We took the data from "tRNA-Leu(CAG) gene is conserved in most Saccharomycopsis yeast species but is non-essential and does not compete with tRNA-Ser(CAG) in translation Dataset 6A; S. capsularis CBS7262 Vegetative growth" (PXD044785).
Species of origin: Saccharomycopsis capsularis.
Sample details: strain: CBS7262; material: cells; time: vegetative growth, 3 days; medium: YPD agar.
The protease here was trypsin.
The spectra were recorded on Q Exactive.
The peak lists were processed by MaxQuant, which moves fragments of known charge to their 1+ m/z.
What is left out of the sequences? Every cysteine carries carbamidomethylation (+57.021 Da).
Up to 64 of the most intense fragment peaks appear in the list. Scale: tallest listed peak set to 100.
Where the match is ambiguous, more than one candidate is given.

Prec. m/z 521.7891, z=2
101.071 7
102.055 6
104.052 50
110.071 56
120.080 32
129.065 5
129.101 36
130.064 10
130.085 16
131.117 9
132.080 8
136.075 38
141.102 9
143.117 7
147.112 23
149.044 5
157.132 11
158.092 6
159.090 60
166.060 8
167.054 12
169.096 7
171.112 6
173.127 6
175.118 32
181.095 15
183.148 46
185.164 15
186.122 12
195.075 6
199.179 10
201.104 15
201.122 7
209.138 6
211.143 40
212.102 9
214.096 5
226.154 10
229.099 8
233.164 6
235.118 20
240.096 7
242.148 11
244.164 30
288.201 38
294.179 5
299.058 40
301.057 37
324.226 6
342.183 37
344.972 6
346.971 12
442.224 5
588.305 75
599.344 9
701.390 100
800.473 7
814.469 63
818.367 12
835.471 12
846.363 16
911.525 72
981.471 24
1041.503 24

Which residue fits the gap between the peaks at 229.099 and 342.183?
The gap amounts to 113.084; the matching residue is leucine or isoleucine (L/I) at residue mass 113.084.

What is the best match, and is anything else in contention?
MPLLGNEIR (0.99)

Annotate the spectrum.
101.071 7 none
102.055 6 imm(E)
104.052 50 imm(M)
110.071 56 none
120.080 32 none
129.065 5 none
129.101 36 none
130.064 10 none
130.085 16 none
131.117 9 none
132.080 8 none
136.075 38 none
141.102 9 none
143.117 7 none
147.112 23 none
149.044 5 none
157.132 11 none
158.092 6 y1-NH3
159.090 60 none
166.060 8 none
167.054 12 none
169.096 7 none
171.112 6 none
173.127 6 none
175.118 32 y1
181.095 15 none
183.148 46 none
185.164 15 none
186.122 12 none
195.075 6 none
199.179 10 none
201.104 15 a2
201.122 7 none
209.138 6 none
211.143 40 none
212.102 9 none
214.096 5 none
226.154 10 none
229.099 8 b2
233.164 6 none
235.118 20 none
240.096 7 none
242.148 11 none
244.164 30 none
288.201 38 y2
294.179 5 none
299.058 40 none
301.057 37 none
324.226 6 int. PLL
342.183 37 b3
344.972 6 none
346.971 12 none
442.224 5 none
588.305 75 y5
599.344 9 none
701.390 100 y6
800.473 7 none
814.469 63 y7
818.367 12 none
835.471 12 none
846.363 16 none
911.525 72 y8
981.471 24 none
1041.503 24 none

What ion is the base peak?
The ion at m/z 701.390 is y6, corresponding to the last 6 residues (LGNEIR), charge 1+.

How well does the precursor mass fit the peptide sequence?
Referenced to the computed m/z of 521.7893, the error is -0.4 ppm.

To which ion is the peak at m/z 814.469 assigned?
m/z 814.469 = y7; the last 7 residues (LLGNEIR), charge 1+.